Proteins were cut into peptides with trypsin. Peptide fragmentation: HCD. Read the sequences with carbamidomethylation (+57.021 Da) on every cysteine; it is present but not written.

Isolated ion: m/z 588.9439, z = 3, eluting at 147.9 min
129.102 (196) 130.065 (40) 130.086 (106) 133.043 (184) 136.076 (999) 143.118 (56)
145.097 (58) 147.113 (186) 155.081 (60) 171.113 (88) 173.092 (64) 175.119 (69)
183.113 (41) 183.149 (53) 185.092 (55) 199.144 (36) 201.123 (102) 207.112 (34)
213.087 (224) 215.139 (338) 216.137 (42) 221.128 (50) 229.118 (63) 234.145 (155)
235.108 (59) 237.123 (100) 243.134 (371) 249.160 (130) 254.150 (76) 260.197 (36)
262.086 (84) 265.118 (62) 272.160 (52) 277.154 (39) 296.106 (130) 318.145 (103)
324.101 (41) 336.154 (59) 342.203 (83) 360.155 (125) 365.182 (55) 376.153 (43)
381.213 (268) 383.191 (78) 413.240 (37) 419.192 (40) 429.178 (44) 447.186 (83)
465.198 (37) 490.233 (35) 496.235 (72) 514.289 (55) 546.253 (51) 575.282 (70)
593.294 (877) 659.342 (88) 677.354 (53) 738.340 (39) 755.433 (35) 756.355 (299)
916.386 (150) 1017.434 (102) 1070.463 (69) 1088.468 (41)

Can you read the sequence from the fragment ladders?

Precursor neutral mass is 1763.810 Da (m/z 588.9439, charge state 3+).

Take water plus a proton (19.018) as the start and read the y series from the C-terminus:
y1 147.113: +128.095 = K
y2 234.145: +87.032 = S
y3 381.213: +147.068 = F
y4 496.235: +115.022 = D
y5 593.294: +97.059 = P
y6 756.355: +163.061 = Y
y7 916.386: +160.031 = C(+57.02)
y8 1017.434: +101.048 = T
y9 1088.468: +71.034 = A
Spacing between the final y ion and MH+: 676.35 = an unassigned stretch

The b series is read from the N-terminus and starts from a proton (1.007):
b2 243.134: +242.127 = a gap consistent with E + L/I, or K + N
b3 342.203: +99.069 = V
b4 413.240: +71.037 = A
b5 514.289: +101.049 = T
b6 677.354: +163.065 = Y

These steps get as far as [242.127 Da]VATYATCYPDFSK, leaving the gaps open.

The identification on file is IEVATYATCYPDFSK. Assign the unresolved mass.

IE weighs 242.127, for the gap of 242.127.
Peptide mass: 1763.808 Da (calculated).

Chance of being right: 0.99
Fragment assignments:
129.10: y1-H2O
130.09: y1-NH3
133.04: immonium C(cam)
136.08: immonium Y
143.12: int. VA-CO
145.10: int. AT-CO
147.11: y1
155.08: int. AT-H2O
171.11: int. VA
173.09: int. AT
185.09: int. PD-CO
201.12: int. EV-CO
207.11: int. YA-CO
213.09: int. PD
215.14: a2
216.14: y2-H2O
229.12: int. EV
234.15: y2
235.11: int. YA
237.12: int. TY-CO
243.13: b2
254.15: int. VAT-H2O
262.09: int. TC
265.12: int. TY
272.16: int. VAT
296.11: int. CY-CO
318.15: int. ATY-H2O
324.10: int. CY
336.15: int. ATY
342.20: b3
360.16: int. PDF
376.15: int. YPD
381.21: y3
413.24: b4
447.19: int. PDFS
496.24: y4
514.29: b5
575.28: y5-H2O
593.29: y5
659.34: b6-H2O
677.35: b6
738.34: y6-H2O
756.36: y6
916.39: y7
1017.43: y8
1070.46: y9-H2O
1088.47: y9